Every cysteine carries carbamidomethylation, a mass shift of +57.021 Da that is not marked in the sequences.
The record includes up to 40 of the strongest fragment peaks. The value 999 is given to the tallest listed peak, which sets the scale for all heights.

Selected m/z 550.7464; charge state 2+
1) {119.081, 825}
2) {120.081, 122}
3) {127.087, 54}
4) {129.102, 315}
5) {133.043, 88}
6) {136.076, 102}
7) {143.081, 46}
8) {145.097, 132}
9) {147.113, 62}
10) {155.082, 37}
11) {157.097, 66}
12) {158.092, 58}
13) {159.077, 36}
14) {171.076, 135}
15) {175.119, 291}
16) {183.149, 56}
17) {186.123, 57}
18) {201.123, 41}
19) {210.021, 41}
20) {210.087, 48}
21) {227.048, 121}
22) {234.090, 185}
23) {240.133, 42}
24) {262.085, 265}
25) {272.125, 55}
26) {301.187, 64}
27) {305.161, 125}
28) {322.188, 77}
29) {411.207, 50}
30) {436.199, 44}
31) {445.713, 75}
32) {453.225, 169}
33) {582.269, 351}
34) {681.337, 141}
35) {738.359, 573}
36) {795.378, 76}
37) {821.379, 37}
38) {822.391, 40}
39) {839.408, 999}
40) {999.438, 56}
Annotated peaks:
175.119  y1
322.188  y2
453.225  y3
582.269  y4
681.337  y5
738.359  y6
839.408  y7
999.438  y8
262.085  b2
158.092  y1-NH3
305.161  y2-NH3
436.199  y3-NH3
411.207  y7-H2O++
234.090  a2
129.102  int GV-CO
157.097  int GV
159.077  int TG
120.081  imm F
133.043  imm C(cam)
Potential peptides:
* TCTGVEMFR: confident
PTMs: only the fixed ones | Calculated monoisotopic mass: 1099.4791 Da | Bond coverage: 8 of 8 | Protein: Elongation factor Tu (tuf1, Q1LI13) | Position in protein: 257-265

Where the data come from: organism=Cupriavidus metallidurans CH34. Sample conditions: medium: Tris-buffered mineral salt medium with sodium gluconate. The protease here was trypsin. Spectra were recorded on Orbitrap Exploris 480 using HCD fragmentation.